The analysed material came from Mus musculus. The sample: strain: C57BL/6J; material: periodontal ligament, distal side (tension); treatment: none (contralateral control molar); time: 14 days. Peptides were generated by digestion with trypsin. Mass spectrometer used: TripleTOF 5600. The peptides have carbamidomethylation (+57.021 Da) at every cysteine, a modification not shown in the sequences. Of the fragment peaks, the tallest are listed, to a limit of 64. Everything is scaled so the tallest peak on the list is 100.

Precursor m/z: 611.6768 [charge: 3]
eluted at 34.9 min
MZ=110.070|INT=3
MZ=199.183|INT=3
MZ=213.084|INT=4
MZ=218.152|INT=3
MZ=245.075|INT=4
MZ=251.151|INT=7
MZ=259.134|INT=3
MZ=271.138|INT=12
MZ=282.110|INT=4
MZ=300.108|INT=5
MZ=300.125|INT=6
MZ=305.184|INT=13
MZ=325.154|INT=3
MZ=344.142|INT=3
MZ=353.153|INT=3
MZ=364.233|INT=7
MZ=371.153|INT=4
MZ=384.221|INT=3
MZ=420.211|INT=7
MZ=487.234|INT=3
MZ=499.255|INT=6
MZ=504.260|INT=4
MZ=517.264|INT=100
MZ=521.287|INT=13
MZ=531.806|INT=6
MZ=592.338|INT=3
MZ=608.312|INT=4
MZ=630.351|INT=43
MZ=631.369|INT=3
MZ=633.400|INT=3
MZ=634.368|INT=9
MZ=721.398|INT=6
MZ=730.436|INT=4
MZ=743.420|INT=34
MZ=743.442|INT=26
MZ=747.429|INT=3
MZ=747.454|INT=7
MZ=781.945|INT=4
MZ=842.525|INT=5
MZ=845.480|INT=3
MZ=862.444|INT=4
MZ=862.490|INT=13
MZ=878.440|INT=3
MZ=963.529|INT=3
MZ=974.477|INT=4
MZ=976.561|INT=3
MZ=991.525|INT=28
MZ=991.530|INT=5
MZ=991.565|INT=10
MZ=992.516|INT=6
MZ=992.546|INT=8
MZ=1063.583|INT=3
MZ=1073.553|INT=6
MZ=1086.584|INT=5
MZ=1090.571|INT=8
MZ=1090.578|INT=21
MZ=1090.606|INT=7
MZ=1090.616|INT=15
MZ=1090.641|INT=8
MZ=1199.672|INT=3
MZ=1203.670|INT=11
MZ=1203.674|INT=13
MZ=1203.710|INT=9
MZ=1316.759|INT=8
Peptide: NGVIHLIDEVLIPDSAK
P(correct): 99%
Modified residues: none | Precursor error: +2.3 ppm | Explained intensity: 66% | Backbone bonds with an ion: 13 of 16 | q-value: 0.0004 | Taxon: Mus musculus | Measured neutral mass: 1832.009 Da | Order not shown by the fragments: N1-V3, A16-K17
Peaks accounted for:
218.152 y2 +AK
305.184 y3 +S
420.211 y4 +D
517.264 y5 +P
259.134 y5(2+)
630.351 y6 +I
743.420 y7 +L
1086.584 y10 +DEV
1199.672 y11 +I
781.945 y14(2+) +IHL
271.138 b3 +NGV
384.221 b4 +I
521.287 b5 +H
634.368 b6 +L
747.454 b7 +I
862.490 b8 +D
991.525 b9 +E
1090.578 b10 +V
1203.674 b11 +L
1316.759 b12 +I
499.255 y5-H2O
504.260 b5-NH3
730.436 b7-NH3
974.477 b9-NH3
1073.553 b10-NH3
963.529 a9
251.151 int. IH
364.233 int. IHL
110.070 Imm-H